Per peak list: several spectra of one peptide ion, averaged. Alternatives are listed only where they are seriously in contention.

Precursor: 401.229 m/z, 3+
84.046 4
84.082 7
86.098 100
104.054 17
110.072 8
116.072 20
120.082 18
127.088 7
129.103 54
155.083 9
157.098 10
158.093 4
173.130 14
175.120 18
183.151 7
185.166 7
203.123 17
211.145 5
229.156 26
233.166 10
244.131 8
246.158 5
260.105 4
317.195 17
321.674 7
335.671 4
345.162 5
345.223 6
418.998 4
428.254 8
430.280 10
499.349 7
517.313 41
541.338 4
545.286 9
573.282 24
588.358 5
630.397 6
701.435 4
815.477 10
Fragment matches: 175.12 is y1; 246.16 is y2; 317.20 is y3; 430.28 is y4; 517.31 is y5; 630.40 is y6; 701.44 is y7; 815.48 is y8; 157.10 is b2; 158.09 is y1-NH3; 129.10 is a2; 345.16 is internal MVN; 86.10 is L/I immonium; 104.05 is M immonium
ID: GVMVNALSLAAR [firm]
Modified residues: none
Chemical formula: C51H92N16O15S
Theoretical neutral mass: 1200.6649 Da
Bond coverage: 9 of 11
From protein: Peptidase T (pepT, P29745)
Species: Escherichia coli
Residues whose order the peaks leave open: G1-V2, M3-V4

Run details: Source organism: Escherichia coli. Fragmentation: HCD.